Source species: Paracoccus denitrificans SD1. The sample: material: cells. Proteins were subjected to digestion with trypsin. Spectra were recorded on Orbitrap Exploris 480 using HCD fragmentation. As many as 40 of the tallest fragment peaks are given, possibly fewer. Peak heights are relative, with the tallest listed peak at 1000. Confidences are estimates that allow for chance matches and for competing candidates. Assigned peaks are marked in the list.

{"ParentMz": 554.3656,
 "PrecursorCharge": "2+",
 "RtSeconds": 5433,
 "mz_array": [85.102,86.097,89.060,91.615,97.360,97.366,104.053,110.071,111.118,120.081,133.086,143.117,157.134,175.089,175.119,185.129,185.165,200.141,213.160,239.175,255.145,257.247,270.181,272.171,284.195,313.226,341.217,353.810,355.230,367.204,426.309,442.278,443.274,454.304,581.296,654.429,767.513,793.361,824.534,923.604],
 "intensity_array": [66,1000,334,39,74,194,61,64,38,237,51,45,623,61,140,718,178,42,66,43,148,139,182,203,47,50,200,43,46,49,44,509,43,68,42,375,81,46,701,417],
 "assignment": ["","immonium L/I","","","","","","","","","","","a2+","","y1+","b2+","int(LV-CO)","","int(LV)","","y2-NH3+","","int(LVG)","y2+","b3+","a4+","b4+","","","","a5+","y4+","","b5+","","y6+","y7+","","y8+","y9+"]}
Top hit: ALVGLVLGLPR [high]
Chemical formula: C52H94N14O12; Precursor mass error: -0.8 ppm; Backbone bonds with an ion: 7 of 10; From protein: Putative pre-16S rRNA nuclease (Pden_0510, A1AZC8); Taxon: Paracoccus denitrificans; Measured neutral mass: 1106.717 Da